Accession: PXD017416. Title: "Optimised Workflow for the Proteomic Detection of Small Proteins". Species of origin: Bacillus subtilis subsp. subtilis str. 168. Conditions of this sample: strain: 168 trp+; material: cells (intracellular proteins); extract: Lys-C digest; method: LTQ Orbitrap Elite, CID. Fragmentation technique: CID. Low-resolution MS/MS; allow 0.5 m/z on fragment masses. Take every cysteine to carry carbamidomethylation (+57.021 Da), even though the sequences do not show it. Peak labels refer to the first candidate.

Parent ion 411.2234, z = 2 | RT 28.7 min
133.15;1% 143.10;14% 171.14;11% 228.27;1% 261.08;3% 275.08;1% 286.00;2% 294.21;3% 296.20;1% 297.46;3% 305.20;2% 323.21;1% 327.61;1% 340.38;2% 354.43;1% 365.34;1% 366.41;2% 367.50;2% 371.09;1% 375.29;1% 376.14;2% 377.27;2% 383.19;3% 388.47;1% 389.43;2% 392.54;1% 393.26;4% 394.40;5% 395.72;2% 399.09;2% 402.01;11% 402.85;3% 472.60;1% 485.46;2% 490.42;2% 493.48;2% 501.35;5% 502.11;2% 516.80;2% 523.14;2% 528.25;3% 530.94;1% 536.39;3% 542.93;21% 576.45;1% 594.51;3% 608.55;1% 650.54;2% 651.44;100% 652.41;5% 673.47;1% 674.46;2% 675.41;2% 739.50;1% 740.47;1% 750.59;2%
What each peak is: 294.21: y2 +FK, 536.39: y4 +EI, 651.44: y5 +D, 171.14: b2 +AV, 528.25: b5 +DEI, 675.41: b6 +F, 143.10: a2, 402.01: p-H2O++, 652.41: y5 isotope
Best match: AVDEIFK (prob. 0.95)
Modified residues: none
Mass error: -1.0 ppm
Cleavages seen: 4 of 6
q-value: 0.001